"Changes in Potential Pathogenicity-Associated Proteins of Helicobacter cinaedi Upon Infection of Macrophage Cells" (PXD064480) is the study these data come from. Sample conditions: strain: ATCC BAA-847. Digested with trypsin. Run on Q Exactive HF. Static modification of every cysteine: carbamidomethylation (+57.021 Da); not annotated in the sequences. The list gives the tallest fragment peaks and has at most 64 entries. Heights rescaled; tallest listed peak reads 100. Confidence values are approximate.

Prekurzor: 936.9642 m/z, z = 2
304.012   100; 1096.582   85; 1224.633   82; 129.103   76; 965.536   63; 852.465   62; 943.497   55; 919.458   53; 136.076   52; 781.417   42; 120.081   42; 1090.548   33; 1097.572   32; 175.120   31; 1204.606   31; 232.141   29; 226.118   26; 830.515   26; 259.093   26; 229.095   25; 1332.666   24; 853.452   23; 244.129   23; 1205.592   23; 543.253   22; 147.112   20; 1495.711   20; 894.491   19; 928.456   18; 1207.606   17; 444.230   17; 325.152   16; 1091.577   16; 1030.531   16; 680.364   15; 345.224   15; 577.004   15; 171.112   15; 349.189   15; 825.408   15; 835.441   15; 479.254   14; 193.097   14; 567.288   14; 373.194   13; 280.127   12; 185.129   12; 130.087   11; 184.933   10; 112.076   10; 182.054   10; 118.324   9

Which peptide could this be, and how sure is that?
EEFDKQMIATLQTYR
Assignment confidence: 99%
Not ruled out: none in contention

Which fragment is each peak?
120.081	immonium F
136.076	immonium Y
175.120	y1
259.093	b2
444.230	internal QMIA
567.288	y4
680.364	y5
781.417	y6
835.441	y7-17
852.465	y7
928.456	prec-17^2
965.536	y8
1096.582	y9
1207.606	y10-17
1224.633	y10

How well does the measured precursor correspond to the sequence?
m/z (calc) = 936.9617; error = +2.7 ppm.

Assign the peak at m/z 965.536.
Ion: y8. m/z: 965.536. Corresponds to the last 8 residues (IATLQTYR), charge 1+.